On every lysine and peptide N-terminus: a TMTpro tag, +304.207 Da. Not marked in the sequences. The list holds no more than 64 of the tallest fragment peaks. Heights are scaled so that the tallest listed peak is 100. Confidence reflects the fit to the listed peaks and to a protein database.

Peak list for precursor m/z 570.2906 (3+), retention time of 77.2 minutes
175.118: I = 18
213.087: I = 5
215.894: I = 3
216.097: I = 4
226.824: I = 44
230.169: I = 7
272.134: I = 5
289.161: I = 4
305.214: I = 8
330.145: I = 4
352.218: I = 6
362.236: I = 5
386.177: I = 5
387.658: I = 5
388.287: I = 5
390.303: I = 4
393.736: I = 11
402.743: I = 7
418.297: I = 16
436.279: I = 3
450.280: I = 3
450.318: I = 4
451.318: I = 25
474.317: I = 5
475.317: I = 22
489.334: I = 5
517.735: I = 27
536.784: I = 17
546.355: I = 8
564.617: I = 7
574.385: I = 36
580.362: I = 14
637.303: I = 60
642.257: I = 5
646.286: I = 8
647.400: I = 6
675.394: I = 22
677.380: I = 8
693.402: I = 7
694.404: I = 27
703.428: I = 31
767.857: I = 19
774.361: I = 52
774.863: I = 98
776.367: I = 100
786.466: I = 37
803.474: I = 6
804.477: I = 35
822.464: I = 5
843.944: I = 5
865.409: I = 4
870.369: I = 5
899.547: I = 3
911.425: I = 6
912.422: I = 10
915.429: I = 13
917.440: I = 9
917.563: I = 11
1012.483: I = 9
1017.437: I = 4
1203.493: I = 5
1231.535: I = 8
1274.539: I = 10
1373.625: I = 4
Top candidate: LAGEFLDAYNNR plus a sodium ion in place of a proton (+21.982 Da), site not determined [fairly confident, 90%]
From protein: Small ribosomal subunit protein uS7 (rpsG, Q6MJ12) | Organism: Bdellovibrio bacteriovorus
Explained peaks: 175.12 y(1), 272.13 y(2)-17, 289.16 y(2), 305.21 tag ion, 386.18 y(3)-17, 387.66 y(6)^2+, 390.30 a(1), 418.30 b(1), 489.33 b(2), 517.74 y(8)^2+, 546.36 b(3), 564.62 parent-17^3+, 637.30 y(5), 646.29 y(11)^2+, 647.40 a(4), 675.39 b(4), 822.46 b(5), 870.37 y(7)-17, 1017.44 y(8)-17, 1203.49 y(10)-17, 1274.54 y(11)-17

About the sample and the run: For digestion, trypsin was used. The spectra were recorded on Orbitrap Fusion Lumos.